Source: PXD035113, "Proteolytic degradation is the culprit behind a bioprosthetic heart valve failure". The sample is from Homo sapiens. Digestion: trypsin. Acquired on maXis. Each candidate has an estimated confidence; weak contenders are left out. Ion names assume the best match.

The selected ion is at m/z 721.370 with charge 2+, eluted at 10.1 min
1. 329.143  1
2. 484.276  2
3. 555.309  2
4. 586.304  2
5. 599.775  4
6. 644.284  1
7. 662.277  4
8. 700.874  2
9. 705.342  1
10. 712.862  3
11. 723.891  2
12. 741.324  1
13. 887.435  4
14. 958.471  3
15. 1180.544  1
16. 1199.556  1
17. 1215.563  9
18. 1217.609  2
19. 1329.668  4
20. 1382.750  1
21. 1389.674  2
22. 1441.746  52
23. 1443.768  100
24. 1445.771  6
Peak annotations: 484.276 -> b4+ | 555.309 -> b5+ | 599.775 -> y10-NH3++ | 662.277 -> y5+ | 712.862 -> parent-NH3++ | 887.435 -> y7+ | 958.471 -> y8+ | 1215.563 -> y10+
Putative peptide: LIQEAPKPEC[Carbamidomethyl]EK - fairly confident
Chemical formula: C62H104N16O21S; Theoretical neutral mass: 1440.7283 Da; Explained intensity: 14%; Cleavages seen: 4 of 11; Taxon: Homo sapiens; Order not shown by the fragments: Q3-E4, P6-K7, P8-K12